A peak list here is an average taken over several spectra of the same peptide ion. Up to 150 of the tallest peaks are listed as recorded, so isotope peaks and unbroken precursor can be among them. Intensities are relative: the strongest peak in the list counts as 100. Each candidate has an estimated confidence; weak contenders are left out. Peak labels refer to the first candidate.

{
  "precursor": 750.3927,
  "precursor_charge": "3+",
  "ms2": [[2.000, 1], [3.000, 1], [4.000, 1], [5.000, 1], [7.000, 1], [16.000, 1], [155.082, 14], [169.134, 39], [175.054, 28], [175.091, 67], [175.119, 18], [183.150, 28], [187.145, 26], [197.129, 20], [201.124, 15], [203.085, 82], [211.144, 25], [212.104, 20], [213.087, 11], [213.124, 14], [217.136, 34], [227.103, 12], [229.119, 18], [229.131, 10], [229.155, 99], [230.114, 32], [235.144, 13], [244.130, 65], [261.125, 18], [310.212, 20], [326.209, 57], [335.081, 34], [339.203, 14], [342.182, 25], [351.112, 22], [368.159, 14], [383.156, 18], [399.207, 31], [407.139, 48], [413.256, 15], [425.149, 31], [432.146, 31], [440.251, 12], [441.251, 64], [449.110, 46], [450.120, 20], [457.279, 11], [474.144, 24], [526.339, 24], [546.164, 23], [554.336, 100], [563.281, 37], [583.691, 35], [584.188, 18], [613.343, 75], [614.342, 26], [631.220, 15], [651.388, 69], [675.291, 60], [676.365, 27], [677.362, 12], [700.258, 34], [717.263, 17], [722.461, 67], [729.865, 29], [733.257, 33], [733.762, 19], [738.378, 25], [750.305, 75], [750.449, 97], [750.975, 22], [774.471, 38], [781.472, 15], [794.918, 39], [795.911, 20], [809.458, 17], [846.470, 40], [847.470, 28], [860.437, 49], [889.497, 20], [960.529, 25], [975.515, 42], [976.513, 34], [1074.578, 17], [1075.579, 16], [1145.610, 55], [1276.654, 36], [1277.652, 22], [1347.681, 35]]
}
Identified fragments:
- y7, 774.471
- y8 +D, 889.497
- y9 +A, 960.529
- y11 +GQ, 1145.610
- y12 +M, 1276.654
- y13 +A, 1347.681
- y14 2+ +Q, 738.378
- y15 2+ +L, 794.918
- y16 2+ +M, 860.437
- b2 +AM, 203.085
- y14-NH3 2+, 729.865
- b4-H2O, 399.207
- a2, 175.091
- y12 iso1, 1277.652
Rank 1: AMLTLMLQAMGQADAGRVMLK
Probability correct: 99%
Modifications: none | Calculated monoisotopic mass: 2248.1564 Da | Source protein: Uncharacterized protein YecF (yecF, P0AD07) | Residues: 24-44 | Stretches of unproven order: A1-M2, L3-L5, G11-Q12, A15-K21

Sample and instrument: The origin of the sample is Escherichia coli. Note that fragmentation was by HCD.